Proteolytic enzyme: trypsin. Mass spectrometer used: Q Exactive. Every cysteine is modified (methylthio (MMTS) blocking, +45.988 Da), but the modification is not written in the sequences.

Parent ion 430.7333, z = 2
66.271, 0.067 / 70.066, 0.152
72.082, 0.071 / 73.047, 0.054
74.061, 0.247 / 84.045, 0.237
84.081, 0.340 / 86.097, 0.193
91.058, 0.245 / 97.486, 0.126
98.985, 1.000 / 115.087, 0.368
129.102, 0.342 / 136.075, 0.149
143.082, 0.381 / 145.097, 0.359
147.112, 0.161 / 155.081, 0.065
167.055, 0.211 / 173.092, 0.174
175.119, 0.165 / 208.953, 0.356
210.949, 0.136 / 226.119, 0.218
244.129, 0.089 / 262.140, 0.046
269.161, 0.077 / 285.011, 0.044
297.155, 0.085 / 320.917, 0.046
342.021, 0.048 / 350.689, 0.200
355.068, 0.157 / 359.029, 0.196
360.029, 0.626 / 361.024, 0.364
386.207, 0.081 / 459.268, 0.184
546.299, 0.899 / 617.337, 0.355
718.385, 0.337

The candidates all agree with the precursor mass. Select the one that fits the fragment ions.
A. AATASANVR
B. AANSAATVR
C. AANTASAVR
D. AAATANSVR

Select A (AATASANVR).

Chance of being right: 99%
Assignments:
72.082	imm V
74.061	imm T
115.087	a2
143.082	b2
175.119	y1
226.119	b3-H2O
244.129	b3
297.155	b4-H2O
350.689	y7-H2O++
386.207	y8-H2O++
459.268	y4
546.299	y5
617.337	y6
718.385	y7